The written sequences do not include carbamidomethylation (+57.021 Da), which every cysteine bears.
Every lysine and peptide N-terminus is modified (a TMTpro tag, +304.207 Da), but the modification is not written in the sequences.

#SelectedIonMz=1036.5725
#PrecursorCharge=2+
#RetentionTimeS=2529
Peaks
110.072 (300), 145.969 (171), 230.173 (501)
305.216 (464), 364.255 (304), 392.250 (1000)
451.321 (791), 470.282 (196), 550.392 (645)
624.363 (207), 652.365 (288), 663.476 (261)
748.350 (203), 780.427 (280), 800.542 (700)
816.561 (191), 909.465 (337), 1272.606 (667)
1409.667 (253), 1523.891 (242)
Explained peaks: 110.072 immonium H | 305.216 tag ion | 364.255 a1 | 392.250 b1 | 451.321 y1 | 550.392 y2 | 624.363 a3 | 652.365 b3 | 663.476 y3 | 780.427 b4 | 800.542 y4 | 909.465 b5 | 1272.606 b8 | 1409.667 b9
Top candidate: SPYQEFTDHLVK
ID confidence: very strong
Modifications: only the fixed ones | Chemical formula: C83[13C]14H148N18[15N]4O27 | Calculated mass: 2071.1235 Da | Intensity explained: 81% | Cleavages seen: 8 of 11 | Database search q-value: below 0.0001 | Organism: Mus musculus | Precursor neutral mass: 2071.130 Da | Order not fixed by the main ion series: P2-Y3, F6-D8

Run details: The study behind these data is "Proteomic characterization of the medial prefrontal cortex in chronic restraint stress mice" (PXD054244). The biological source of the sample is Mus musculus. Experimental condition: material: medial prefrontal cortex. Digest: trypsin. Mass spectrometer used: Orbitrap Fusion Lumos.